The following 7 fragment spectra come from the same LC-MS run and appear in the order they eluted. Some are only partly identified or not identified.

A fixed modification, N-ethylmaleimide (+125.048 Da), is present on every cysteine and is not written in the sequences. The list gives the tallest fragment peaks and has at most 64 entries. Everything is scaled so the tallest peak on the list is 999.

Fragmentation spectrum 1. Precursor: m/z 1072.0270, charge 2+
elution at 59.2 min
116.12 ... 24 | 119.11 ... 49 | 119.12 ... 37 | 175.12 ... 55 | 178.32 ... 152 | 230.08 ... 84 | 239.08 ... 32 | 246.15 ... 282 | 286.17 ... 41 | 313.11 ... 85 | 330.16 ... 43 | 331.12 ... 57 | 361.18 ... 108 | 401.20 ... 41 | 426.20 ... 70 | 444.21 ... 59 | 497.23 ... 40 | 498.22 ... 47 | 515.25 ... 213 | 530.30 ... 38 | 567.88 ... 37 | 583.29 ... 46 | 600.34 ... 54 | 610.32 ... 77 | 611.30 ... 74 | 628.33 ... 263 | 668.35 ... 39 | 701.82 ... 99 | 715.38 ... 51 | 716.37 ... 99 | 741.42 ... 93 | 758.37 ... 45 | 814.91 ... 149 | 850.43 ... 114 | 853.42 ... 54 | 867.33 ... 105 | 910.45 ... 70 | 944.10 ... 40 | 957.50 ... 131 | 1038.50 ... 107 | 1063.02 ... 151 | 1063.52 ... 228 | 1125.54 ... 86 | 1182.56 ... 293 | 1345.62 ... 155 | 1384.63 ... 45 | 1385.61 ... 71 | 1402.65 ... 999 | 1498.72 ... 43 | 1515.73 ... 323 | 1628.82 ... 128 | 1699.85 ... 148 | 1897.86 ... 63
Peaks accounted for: 175.12 = y1 +R, 246.15 = y2 +A, 361.18 = y3 +N(+0.98), 716.37 = y7, 853.42 = y8 +H, 910.45 = y9 +G, 1038.50 = y10 +Q, 1125.54 = y11 +S, 1182.56 = y12 +G, 1345.62 = y13 +Y, 1402.65 = y14 +G, 701.82 = y14²⁺, 1515.73 = y15 +I, 758.37 = y15²⁺, 1628.82 = y16 +L, 814.91 = y16²⁺, 1699.85 = y17 +A, 850.43 = y17²⁺, 957.50 = y19²⁺ +TL, 230.08 = b2 +ND, 331.12 = b3 +T, 444.21 = b4 +L, 515.25 = b5 +A, 628.33 = b6 +L, 741.42 = b7 +I, 1384.63 = y14-H2O, 1385.61 = y14-NH3, 1498.72 = y15-NH3, 313.11 = b3-H2O, 426.20 = b4-H2O, 497.23 = b5-H2O, 498.22 = b5-NH3, 610.32 = b6-H2O, 611.30 = b6-NH3, 600.34 = a6, 1063.02 = precursor-H2O²⁺, 1063.52 = precursor-NH3²⁺, 286.17 = internal TLA, 330.16 = internal DTL
First choice: NDTLALIGYGSQGHGQGLN(+0.98)AR
P(correct): 0.95
PTMs: deamidation on N19
Calculated mass: 2142.0454 Da
Bonds covered: 16 of 20
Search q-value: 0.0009
Measured neutral mass: 2142.039 Da
Residues whose order the peaks leave open: N1-D2, G15-L18

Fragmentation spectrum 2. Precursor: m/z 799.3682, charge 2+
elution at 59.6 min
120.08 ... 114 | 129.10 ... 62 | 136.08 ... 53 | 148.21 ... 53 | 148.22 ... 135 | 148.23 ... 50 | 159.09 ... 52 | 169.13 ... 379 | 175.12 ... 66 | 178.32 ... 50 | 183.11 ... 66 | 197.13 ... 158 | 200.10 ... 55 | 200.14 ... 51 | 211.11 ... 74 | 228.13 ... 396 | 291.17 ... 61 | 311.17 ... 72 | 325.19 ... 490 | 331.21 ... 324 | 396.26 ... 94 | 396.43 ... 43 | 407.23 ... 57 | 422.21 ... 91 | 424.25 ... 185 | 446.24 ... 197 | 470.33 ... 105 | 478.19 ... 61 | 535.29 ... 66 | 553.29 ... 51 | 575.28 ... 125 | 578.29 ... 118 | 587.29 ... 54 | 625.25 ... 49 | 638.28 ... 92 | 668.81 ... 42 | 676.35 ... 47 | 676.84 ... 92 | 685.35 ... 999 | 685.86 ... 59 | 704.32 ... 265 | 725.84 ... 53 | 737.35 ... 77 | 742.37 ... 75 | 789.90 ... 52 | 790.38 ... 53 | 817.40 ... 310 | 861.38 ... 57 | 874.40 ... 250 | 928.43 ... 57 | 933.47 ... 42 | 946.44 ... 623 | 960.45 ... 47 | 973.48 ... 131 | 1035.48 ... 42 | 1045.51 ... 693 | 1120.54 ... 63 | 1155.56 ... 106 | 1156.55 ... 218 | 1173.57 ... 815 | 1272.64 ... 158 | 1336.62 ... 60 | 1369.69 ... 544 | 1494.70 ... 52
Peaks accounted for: 291.17 = y3 +SGK, 422.21 = y4 +M, 638.28 = y6 +TD, 737.35 = y7 +V, 874.40 = y8 +H, 973.48 = y9 +V, 1120.54 = y10 +F, 1336.62 = y12 +DT, 668.81 = y12²⁺, 725.84 = y13²⁺ +N, 478.19 = b4, 625.25 = b5 +F, 861.38 = b7 +VH, 960.45 = b8 +V, 129.10 = y1-H2O, 790.38 = precursor-H2O²⁺, 120.08 = Imm-F
First choice: FNDTFVHVTDMSGK
P(correct): 0.90
PTMs: none
Calculated mass: 1596.7242 Da
Bonds covered: 9 of 13
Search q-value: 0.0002
Measured neutral mass: 1596.722 Da
Cleavage: one end was not made by the enzyme
Residues whose order the peaks leave open: D3-T4, T9-D10, S12-K14

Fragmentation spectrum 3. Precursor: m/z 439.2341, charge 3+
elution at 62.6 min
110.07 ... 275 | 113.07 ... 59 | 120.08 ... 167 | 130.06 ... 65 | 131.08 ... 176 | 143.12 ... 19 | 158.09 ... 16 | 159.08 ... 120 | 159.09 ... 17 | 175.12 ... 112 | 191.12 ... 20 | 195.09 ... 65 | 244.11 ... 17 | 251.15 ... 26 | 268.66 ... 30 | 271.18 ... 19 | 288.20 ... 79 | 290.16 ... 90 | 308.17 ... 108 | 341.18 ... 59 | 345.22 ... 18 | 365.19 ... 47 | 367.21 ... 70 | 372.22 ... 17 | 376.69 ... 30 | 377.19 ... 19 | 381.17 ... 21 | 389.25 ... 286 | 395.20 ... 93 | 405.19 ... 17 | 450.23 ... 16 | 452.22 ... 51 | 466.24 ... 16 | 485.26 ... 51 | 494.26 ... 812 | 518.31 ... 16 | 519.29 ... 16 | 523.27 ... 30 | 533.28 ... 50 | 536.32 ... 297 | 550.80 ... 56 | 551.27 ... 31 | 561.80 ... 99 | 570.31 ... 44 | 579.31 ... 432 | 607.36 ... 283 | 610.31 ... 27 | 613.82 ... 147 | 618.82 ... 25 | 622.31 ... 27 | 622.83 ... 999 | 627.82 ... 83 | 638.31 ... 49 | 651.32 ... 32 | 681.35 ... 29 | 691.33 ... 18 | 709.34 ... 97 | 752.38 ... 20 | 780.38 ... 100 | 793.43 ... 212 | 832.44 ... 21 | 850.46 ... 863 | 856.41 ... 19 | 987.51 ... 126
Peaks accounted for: 175.12 = y1 +R, 288.20 = y2 +L, 389.25 = y3 +T, 536.32 = y4 +F, 268.66 = y4²⁺, 607.36 = y5 +A, 793.43 = y6 +W, 850.46 = y7 +G, 987.51 = y8 +H, 494.26 = y8²⁺, 550.80 = y9²⁺ +L, 579.31 = y10²⁺ +G, 622.83 = y11²⁺ +S, 159.08 = b2 +AS, 466.24 = b5 +GLH, 709.34 = b7 +GW, 780.38 = b8 +A, 158.09 = y1-NH3, 271.18 = y2-NH3, 372.22 = y3-NH3, 518.31 = y4-H2O, 519.29 = y4-NH3, 832.44 = y7-H2O, 485.26 = y8-H2O²⁺, 570.31 = y10-H2O²⁺, 613.82 = y11-H2O²⁺, 691.33 = b7-H2O, 131.08 = a2, 681.35 = a7, 752.38 = a8, 195.09 = internal HG, 244.11 = internal GW, 251.15 = internal LH, 308.17 = internal GLH, 365.19 = internal GLHG, 381.17 = internal HGW, 395.20 = internal SGLH, 110.07 = Imm-H, 120.08 = Imm-F, 159.09 = Imm-W
First choice: ASGLHGWAFTLR
P(correct): 0.75
Not ruled out: ASGLHGWAFTIR [0.25]
The sequence fits with Ile and with Leu.
Measured neutral mass: 1314.680 Da

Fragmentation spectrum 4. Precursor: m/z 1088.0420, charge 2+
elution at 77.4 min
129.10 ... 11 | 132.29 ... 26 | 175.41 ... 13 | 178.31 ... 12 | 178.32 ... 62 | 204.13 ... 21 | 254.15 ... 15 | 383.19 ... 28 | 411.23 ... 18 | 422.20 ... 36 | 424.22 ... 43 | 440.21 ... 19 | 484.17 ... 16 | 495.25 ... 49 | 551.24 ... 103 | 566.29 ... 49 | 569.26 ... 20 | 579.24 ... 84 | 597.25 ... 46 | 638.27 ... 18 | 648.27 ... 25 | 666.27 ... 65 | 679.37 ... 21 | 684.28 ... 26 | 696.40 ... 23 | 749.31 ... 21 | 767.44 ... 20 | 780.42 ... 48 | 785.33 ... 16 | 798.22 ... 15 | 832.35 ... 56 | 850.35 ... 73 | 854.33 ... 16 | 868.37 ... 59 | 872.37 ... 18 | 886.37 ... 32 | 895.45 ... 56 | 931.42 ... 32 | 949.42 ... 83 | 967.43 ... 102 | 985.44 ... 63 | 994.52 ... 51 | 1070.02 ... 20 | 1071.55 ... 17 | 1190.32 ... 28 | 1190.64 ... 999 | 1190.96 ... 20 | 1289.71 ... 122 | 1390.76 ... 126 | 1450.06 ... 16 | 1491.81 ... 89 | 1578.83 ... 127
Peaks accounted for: 204.13 = y2 +GK, 424.22 = y4 +GY, 495.25 = y5 +A, 566.29 = y6 +A, 679.37 = y7 +L, 780.42 = y8 +T, 895.45 = y9 +D, 994.52 = y10 +V, 1190.64 = y12 +PV, 1289.71 = y13 +V, 1390.76 = y14 +T, 1491.81 = y15 +T, 1578.83 = y16 +S, 597.25 = b6, 684.28 = b7 +S, 785.33 = b8 +T, 886.37 = b9 +T, 985.44 = b10 +V, 129.10 = y1-H2O, 579.24 = b6-H2O, 666.27 = b7-H2O, 868.37 = b9-H2O, 967.43 = b10-H2O
First choice: EGLN(-17.03)AESTTVPVVDTLAAGYGK
P(correct): 0.70
Not ruled out: other [0.30]
Measured neutral mass: 2174.069 Da

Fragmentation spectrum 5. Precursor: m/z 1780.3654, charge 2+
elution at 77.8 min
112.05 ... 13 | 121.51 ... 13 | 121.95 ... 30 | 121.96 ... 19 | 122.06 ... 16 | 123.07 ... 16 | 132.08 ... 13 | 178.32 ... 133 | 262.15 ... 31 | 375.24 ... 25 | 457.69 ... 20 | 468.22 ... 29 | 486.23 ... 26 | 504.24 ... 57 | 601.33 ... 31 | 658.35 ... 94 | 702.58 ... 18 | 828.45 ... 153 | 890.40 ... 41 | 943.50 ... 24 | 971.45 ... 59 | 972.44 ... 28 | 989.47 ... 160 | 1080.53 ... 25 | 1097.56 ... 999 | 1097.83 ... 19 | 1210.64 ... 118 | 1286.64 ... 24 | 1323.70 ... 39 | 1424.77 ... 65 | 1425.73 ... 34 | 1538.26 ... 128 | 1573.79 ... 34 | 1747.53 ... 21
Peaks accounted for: 262.15 = y2 +SR, 375.24 = y3 +I, 601.33 = y5 +PE, 658.35 = y6 +G, 828.45 = y8 +GI, 1097.56 = y11 +PGD, 1210.64 = y12 +I, 1424.77 = y14 +TL, 486.23 = b6, 890.40 = b10, 989.47 = b11 +V, 1080.53 = y11-NH3, 468.22 = b6-H2O, 971.45 = b11-H2O, 972.44 = b11-NH3, 504.24 = internal PSGYV
First choice: ASQGAAPSGYVPNTNADGTYNVTLIPGDGIGPEISR
P(correct): 0.90
PTMs: none
Calculated mass: 3558.7227 Da
Bonds covered: 11 of 35
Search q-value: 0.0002
Measured neutral mass: 3558.716 Da
Cleavage: one end was not made by the enzyme
Residues whose order the peaks leave open: A1-A6, P7-Y10, P12-V22, T23-L24, P26-D28, G29-I30, P32-E33, S35-R36

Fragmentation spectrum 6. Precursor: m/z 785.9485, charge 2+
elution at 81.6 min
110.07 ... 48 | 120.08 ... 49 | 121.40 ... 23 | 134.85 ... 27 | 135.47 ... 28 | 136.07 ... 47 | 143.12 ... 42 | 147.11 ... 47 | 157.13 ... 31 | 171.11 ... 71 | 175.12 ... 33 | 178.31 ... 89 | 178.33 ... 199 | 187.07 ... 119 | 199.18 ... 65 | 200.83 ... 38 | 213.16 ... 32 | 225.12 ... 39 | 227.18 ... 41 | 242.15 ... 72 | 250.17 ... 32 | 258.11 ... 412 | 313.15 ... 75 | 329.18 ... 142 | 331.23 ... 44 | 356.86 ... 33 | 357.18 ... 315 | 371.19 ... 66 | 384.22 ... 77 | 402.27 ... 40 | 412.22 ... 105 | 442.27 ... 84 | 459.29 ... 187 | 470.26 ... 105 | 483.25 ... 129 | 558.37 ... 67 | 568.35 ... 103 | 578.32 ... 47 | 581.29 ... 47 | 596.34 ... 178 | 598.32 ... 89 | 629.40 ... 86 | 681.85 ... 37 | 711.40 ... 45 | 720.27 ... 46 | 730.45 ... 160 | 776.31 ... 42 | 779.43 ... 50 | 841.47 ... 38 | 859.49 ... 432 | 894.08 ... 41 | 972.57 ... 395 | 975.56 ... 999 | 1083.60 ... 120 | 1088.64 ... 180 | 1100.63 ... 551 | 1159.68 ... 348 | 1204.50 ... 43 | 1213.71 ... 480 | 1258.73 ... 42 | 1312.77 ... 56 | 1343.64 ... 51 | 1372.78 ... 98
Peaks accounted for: 147.11 = y1 +K, 331.23 = y3 +AI, 402.27 = y4 +A, 459.29 = y5 +G, 629.40 = y7 +AV, 730.45 = y8 +T, 859.49 = y9 +E, 972.57 = y10 +L, 1100.63 = y11 +Q, 1213.71 = y12 +I, 1312.77 = y13 +V, 187.07 = b2 +GE, 258.11 = b3 +A, 357.18 = b4 +V, 470.26 = b5 +I, 598.32 = b6 +Q, 711.40 = b7 +L, 442.27 = y5-NH3, 841.47 = y9-H2O, 1083.60 = y11-NH3, 581.29 = b6-NH3, 329.18 = a4, 143.12 = internal AV-CO, 171.11 = internal AV, 213.16 = internal VI, 242.15 = internal IQ, 371.19 = internal QLE
First choice: GEAVIQLETAVGAAIK via the M+1 peak
P(correct): 0.99
PTMs: none
Calculated mass: 1568.8774 Da
Bonds covered: 12 of 15
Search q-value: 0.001
Measured neutral mass: 1569.882 Da (M+1 peak)
Residues whose order the peaks leave open: G1-E2, A10-V11, A14-I15

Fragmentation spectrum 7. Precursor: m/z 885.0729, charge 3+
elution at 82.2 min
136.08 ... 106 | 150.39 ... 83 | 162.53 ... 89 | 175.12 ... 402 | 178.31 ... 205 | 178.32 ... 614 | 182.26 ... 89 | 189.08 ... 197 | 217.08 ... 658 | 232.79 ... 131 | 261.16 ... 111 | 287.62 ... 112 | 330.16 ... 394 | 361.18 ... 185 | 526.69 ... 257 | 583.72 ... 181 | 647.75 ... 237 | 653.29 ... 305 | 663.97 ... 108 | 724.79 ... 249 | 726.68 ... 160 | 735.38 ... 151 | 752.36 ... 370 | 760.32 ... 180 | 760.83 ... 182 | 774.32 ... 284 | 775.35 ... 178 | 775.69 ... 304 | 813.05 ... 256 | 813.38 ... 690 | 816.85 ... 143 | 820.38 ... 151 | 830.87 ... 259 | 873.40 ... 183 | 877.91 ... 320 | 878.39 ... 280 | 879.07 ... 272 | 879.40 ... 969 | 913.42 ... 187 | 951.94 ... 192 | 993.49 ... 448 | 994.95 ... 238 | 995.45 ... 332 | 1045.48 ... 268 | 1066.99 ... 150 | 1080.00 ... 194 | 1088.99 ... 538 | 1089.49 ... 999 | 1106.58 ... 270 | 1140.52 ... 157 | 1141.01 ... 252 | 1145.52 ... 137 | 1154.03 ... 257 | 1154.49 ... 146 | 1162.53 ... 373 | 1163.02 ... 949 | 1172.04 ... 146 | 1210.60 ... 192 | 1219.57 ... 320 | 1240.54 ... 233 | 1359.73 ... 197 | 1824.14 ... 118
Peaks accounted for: 175.12 = y1 +R, 361.18 = y3 +GE, 653.29 = y5 +YE, 752.36 = y6 +V, 993.49 = y8 +IQ, 1106.58 = y9 +L, 1359.73 = y12 +PGV, 877.91 = y15²⁺ +D(+37.95)NQ, 913.42 = y16²⁺ +A, 994.95 = y17²⁺ +Y, 1045.48 = y18²⁺ +T, 1088.99 = y19²⁺ +S, 1162.53 = y20²⁺ +F, 775.35 = y20³⁺, 813.05 = y21³⁺ +I, 217.08 = b2 +SE, 330.16 = b3 +I, 735.38 = y13-H2O²⁺, 1080.00 = y19-H2O²⁺, 1154.03 = y20-NH3²⁺, 189.08 = a2, 879.07 = precursor-H2O³⁺, 879.40 = precursor-NH3³⁺, 261.16 = internal IF, 136.08 = Imm-Y, 813.38 = y21³⁺ 13C, 995.45 = y17²⁺ 13C, 1089.49 = y19²⁺ 13C, 1163.02 = y20²⁺ 13C
First choice: SEIFSTYADNQPGVLIQVYEGER with a calcium ion in place of two protons (+37.947 Da); the site is not settled
P(correct): 0.90
Measured neutral mass: 2652.197 Da

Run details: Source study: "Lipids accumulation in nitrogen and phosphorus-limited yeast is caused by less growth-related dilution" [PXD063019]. Species listed for the study: Yarrowia lipolytica and Rhodotorula toruloides. Experimental condition: strain: IFO0880; material: cells; method: label-free data-dependent acquisition, Orbitrap Fusion Lumos. The peptides result from digestion with trypsin. Peptides were fragmented with HCD.